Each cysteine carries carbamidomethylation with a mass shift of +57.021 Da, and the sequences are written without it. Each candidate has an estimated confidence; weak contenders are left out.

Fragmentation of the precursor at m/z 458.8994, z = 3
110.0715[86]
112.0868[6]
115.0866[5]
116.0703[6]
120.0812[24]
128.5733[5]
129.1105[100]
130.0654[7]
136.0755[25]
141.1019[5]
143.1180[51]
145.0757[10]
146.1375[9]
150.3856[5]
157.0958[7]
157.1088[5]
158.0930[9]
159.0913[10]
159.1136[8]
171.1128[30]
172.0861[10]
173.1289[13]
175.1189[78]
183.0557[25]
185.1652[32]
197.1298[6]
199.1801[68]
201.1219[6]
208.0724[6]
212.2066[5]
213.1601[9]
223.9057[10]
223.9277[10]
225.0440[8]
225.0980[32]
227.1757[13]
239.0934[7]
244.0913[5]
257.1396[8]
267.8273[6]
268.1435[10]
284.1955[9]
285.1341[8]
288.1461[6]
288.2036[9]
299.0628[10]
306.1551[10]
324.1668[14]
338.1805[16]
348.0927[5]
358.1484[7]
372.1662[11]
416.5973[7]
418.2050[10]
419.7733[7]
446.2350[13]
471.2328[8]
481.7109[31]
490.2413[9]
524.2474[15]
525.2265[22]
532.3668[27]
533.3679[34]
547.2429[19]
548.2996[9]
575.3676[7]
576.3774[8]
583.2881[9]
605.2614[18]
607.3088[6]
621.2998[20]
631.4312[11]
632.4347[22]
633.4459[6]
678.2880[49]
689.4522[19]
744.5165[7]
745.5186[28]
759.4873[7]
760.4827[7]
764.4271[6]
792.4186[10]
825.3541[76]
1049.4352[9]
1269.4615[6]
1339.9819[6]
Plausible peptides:
1) LLVSHFMENER 0.99
Error: +0.1 ppm | Explained intensity: 38% | Backbone bonds with an ion: 8 of 10 | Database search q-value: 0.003 | Species: Homo sapiens | Termini: one end was not made by the enzyme | Residues whose order the peaks leave open: N9-E10
Annotation:
* 110.0715 = imm H
* 112.0868 = imm R-NH3
* 120.0812 = imm F
* 157.1088 = y1-H2O
* 158.0930 = y1-NH3
* 175.1189 = y1
* 199.1801 = a2
* 227.1757 = b2
* 306.1551 = internal VSH-H2O
* 324.1668 = internal VSH
* 372.1662 = internal SHF
* 418.2050 = y3
* 471.2328 = internal VSHF
* 481.7109 = y7²⁺
* 525.2265 = y8²⁺
* 547.2429 = y4
* 678.2880 = y5
* 825.3541 = y6
* 1049.4352 = y8

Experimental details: The sample analysed here came from Homo sapiens. Sample details: material: brain tissue, entorhinal cortex; clinical group: Alzheimer's disease (Braak stage III-IV); extract: NAS-d3 chemical acetylation, unenriched peptides (global proteome and acetylome). The protease used was trypsin. The instrument in this experiment was Q Exactive HF; ions were fragmented by HCD.